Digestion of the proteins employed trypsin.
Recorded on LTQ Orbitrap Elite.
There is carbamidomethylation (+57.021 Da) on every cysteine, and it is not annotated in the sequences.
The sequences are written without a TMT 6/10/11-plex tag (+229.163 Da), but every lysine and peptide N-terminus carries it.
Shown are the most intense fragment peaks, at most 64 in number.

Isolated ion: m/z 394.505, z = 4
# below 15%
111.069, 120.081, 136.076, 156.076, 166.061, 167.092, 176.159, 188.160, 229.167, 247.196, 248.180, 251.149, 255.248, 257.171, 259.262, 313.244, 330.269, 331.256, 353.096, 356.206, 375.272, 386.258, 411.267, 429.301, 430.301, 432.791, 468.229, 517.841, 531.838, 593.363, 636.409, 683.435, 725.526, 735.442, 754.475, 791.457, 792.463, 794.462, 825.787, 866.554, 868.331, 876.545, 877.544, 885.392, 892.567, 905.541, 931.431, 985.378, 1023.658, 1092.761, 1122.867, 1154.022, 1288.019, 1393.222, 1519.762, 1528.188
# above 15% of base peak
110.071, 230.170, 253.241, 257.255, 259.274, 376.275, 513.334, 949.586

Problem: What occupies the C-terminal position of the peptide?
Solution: That is lysine (K).

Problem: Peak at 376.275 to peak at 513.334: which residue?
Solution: They sit 137.059 apart, and that matches histidine (H) (residue mass 137.059).

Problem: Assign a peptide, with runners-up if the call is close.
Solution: KYAAGLHK 99%

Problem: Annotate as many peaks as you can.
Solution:
110.071,immonium H
136.076,immonium Y
230.170,whole tag
251.149,int LH
257.171,y2(2+)
376.275,y1
411.267,b3(2+)
513.334,y2
531.838,b6(2+)
683.435,y4
754.475,y5
892.567,b4
949.586,b5

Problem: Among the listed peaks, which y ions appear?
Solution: y1, y2, y4 and y5.

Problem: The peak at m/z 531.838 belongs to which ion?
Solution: Identity of m/z 531.838: b6(2+) - the first 6 residues (KYAAGL), charge 2+.

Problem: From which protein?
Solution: Sulfide:quinone oxidoreductase, mitochondrial (MGAL_10B058865, A0A8B6HA03), residues 228 to 235.

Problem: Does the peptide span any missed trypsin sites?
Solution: missed=1; after K1.